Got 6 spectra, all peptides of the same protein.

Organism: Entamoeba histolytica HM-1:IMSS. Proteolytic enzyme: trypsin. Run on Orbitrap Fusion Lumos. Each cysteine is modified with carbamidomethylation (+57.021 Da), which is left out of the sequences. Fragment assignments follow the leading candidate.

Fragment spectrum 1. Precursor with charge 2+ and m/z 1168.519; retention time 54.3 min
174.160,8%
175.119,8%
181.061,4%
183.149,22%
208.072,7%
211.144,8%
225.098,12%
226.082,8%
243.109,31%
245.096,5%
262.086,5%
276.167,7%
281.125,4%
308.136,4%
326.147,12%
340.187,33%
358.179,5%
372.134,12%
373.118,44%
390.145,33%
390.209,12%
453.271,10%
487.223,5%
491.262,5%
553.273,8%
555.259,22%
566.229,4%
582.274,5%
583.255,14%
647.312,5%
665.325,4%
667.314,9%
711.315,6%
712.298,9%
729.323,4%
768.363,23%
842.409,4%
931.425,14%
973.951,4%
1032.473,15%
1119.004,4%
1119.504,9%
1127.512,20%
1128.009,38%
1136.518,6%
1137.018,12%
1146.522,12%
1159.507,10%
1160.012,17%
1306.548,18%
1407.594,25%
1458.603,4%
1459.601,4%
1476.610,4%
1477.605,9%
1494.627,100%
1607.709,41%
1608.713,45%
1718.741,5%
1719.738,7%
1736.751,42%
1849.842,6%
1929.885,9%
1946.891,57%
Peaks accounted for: y1 175.12, internal PI-CO 183.15, internal PI 211.14, b2-H2O 225.10, b2-NH3 226.08, b2 243.11, internal M(+15.99)P 245.10, internal NM(+15.99) 262.09, y2 276.17, b3-CH4SO 326.15, internal PIE 340.19, internal M(+15.99)PI 358.18, b3-H2O 372.13, b3-NH3 373.12, b3 390.15, y3 390.21, internal PIEI 453.27, internal M(+15.99)PIE 487.22, y4 553.27, b5-H2O 582.27, b5-NH3 583.26, b6-CH4SO 665.33, y5 667.31, b6-H2O 711.32, b6-NH3 712.30, b6 729.32, y6 768.36, b7 842.41, y7 931.43, y16^2+ 973.95, y8 1032.47, precursor-CH4SO^2+ 1136.52, precursor-CH4SO^2+ 13C 1137.02, y9 1146.52, precursor-H2O^2+ 1159.51, precursor-NH3^2+ 1160.01, y10 1306.55, y11 1407.59, y12-H2O 1476.61, y12-NH3 1477.61, y12 1494.63, y13 1607.71, y13 13C 1608.71, y14-H2O 1718.74, y14-NH3 1719.74, y14 1736.75, y15 1849.84, y16 1946.89
Leading candidate: QNM(+15.99)PIEISTCNTYTNYNTR
How sure: very high, 99%

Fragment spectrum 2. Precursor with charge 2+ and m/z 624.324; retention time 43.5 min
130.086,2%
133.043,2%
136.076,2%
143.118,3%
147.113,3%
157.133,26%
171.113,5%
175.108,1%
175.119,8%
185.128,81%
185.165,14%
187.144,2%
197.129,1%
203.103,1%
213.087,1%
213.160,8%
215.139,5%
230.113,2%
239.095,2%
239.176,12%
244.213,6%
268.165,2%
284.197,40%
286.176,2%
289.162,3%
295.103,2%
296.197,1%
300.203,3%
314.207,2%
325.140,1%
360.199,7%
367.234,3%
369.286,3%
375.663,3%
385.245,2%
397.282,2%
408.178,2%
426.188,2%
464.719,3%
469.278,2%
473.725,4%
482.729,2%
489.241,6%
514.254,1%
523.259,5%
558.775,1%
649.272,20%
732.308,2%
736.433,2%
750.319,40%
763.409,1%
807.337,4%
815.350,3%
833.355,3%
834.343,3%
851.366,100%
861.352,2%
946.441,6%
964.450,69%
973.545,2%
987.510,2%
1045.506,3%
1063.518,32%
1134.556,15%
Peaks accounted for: immonium C(cam) 133.04, internal AV-CO 143.12, a2 157.13, internal AV 171.11, internal TT-CO 175.11, y1 175.12, b2 185.13, internal VL-CO 185.17, internal LT-CO 187.14, internal LT-H2O 197.13, internal TT 203.10, internal VL 213.16, internal LT 215.14, b3 284.20, y2 289.16, internal VLT-H2O 296.20, internal VLT 314.21, y5^2+ 325.14, y3 360.20, a4 369.29, y6^2+ 375.66, internal AVLT 385.25, b4 397.28, y7^2+ 426.19, y8-H2O^2+ 473.73, y8^2+ 482.73, y4 489.24, y9-H2O^2+ 523.26, y10-H2O^2+ 558.78, y5 649.27, y6-H2O 732.31, y6 750.32, y7-H2O 833.36, y7-NH3 834.34, y7 851.37, y8-H2O 946.44, y8 964.45, y9-H2O 1045.51, y9 1063.52, y10 1134.56
Leading candidate: IAVLTTCEANR
How sure: very high, 99%

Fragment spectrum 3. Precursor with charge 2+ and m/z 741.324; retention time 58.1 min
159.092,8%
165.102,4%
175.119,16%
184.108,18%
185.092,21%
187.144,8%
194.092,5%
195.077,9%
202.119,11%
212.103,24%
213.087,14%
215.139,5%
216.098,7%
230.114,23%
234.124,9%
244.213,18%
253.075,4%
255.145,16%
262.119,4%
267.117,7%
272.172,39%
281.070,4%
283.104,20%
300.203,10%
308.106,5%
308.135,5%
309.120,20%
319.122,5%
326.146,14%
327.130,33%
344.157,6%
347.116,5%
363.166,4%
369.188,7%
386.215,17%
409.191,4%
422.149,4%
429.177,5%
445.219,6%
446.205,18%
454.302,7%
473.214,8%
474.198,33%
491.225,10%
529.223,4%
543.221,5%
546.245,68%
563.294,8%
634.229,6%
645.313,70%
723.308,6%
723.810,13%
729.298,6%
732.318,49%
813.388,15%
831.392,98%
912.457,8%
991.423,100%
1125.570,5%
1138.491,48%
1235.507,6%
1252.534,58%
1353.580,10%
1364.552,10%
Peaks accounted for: immonium W 159.09, y1 175.12, a2 202.12, b2-H2O 212.10, b2-NH3 213.09, internal TN 216.10, b2 230.11, internal NF-CO 234.12, y2-NH3 255.15, internal NF 262.12, y2 272.17, internal FC 308.11, internal CW-CO 319.12, b3-H2O 326.15, b3-NH3 327.13, b3 344.16, internal CW 347.12, internal TNF 363.17, y3-NH3 369.19, y3 386.22, internal NFC 422.15, b4-H2O 473.21, b4-NH3 474.20, b4 491.23, y4-NH3 529.22, y4 546.25, b5-NH3 634.23, y5 645.31, precursor-H2O^2+ 732.32, y6 831.39, y7 991.42, y8 1138.49, y9-NH3 1235.51, y9 1252.53, y10 1353.58
Leading candidate: QTNFCWVCNPR
How sure: very high, 99%

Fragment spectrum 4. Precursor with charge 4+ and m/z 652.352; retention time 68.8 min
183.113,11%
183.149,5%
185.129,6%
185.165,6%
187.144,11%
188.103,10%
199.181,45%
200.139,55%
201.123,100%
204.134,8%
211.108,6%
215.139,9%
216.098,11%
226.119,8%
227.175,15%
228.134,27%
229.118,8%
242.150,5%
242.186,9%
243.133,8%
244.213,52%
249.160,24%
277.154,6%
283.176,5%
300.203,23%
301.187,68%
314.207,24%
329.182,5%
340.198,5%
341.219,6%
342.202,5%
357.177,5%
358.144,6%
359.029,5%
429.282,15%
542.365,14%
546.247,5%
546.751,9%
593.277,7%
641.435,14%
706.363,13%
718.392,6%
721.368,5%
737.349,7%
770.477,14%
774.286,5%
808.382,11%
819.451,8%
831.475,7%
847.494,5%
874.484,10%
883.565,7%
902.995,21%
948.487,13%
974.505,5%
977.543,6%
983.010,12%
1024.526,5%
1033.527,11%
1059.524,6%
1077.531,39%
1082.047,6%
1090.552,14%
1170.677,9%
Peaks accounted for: b2-H2O 183.11, internal AL 185.13, internal NT-CO 188.10, internal II-CO 199.18, b2 201.12, y2 204.13, internal LE-CO 215.14, internal NT 216.10, internal II 227.18, internal ID 229.12, internal LK 242.19, internal LE 243.13, y3-H2O 283.18, y3 301.19, b3 314.21, internal INT 329.18, internal IIN 341.22, internal LEV 342.20, y4 429.28, y5 542.37, y6 641.44, y7 770.48, y16^2+ 874.48, y8 883.57, y17^2+ 903.00, y18-NH3^2+ 974.51, y18^2+ 983.01, y19-H2O^2+ 1024.53, y19^2+ 1033.53, y20-NH3^2+ 1082.05, y20^2+ 1090.55, y11 1170.68
Leading candidate: TVIINTCGPETHIDTALEVLKPGK
How sure: very high, 99%
Probably mixed in: NIEEIIEESTK/2 at m/z 652.83, with b2 228.13, b3 357.18, y5 593.28, y6 706.36, y7 819.45, y8 948.49, y9 1077.53

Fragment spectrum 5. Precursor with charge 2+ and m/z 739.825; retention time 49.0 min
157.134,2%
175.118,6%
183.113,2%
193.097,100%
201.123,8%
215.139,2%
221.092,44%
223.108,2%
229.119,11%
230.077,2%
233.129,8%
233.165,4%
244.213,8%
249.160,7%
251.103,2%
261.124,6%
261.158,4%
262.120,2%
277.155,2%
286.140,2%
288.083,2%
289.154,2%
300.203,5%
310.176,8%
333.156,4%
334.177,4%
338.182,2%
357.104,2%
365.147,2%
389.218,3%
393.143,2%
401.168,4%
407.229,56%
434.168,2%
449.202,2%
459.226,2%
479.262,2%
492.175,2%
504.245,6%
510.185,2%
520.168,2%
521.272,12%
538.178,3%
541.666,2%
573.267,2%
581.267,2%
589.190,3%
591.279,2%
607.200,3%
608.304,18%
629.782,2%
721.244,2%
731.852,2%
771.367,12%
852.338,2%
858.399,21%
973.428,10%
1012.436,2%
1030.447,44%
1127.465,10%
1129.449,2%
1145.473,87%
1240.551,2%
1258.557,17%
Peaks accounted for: a2 193.10, internal ID-CO 201.12, b2 221.09, internal SY-CO 223.11, internal ID 229.12, internal PY-CO 233.13, internal YI-CO 249.16, internal SY 251.10, internal PY 261.12, internal YI 277.16, internal IDG 286.14, internal DGD 288.08, y2 310.18, b3 334.18, internal YSN 365.15, y3-H2O 389.22, internal IDGD 401.17, y3 407.23, b4 449.20, y4-NH3 504.25, y4 521.27, y5-NH3 591.28, y5 608.30, y11^2+ 629.78, y6 771.37, y7 858.40, y8 973.43, y9-H2O 1012.44, y9 1030.45, y10-H2O 1127.47, y10 1145.47, y11-H2O 1240.55, y11 1258.56
Leading candidate: GYIDGDSYSNPYK
How sure: very high, 99%

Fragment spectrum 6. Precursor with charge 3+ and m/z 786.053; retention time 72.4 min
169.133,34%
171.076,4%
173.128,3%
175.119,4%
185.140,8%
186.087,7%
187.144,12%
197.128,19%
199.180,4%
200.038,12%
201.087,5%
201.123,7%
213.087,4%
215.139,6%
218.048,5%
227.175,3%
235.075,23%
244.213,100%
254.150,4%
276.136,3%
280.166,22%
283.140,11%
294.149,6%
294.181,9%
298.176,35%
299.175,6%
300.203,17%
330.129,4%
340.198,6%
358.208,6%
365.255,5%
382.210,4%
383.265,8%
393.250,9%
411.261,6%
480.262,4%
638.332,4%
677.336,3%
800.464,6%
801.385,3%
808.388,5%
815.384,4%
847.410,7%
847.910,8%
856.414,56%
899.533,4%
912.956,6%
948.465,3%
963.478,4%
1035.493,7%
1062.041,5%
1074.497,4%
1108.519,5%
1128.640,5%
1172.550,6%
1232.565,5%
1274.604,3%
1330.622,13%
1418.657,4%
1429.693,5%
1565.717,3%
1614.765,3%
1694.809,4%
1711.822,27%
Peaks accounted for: b2-CH4SO 171.08, b2 235.08, internal PVT-H2O 280.17, internal PGQ 283.14, y2 294.18, internal PVT 298.18, internal PGQV 382.21, internal PVTI 411.26, y3 480.26, y5 638.33, y6 801.39, y15-H2O^2+ 847.41, y15-NH3^2+ 847.91, y15^2+ 856.41, y16^2+ 912.96, y7 948.47, y17^2+ 963.48, y8 1035.49, y9 1172.55, y11 1330.62, y12 1429.69, y14 1614.77, y15-NH3 1694.81, y15 1711.82
Leading candidate: SM(+15.99)PVTIPGQVGTHSFYGTWFK
How sure: very high, 99%
Probably mixed in: AEELTQVLIDNGIR/2 at m/z 785.93, with y1 175.12, b2 201.09, b3 330.13, y7 800.46, y8 899.53, y10 1128.64

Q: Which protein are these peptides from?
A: Uncharacterized protein (EHI_164800, C4M1X3).

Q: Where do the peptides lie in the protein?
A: QTNFCWVCNPR (47-57), QNMPIEISTCNTYTNYNTR (79-97), IAVLTTCEANR (98-108), SMPVTIPGQVGTHSFYGTWFK (191-211), GYIDGDSYSNPYK (568-580), TVIINTCGPETHIDTALEVLKPGK (627-650).

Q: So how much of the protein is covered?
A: Sequence coverage: 99/904 residues, 11%.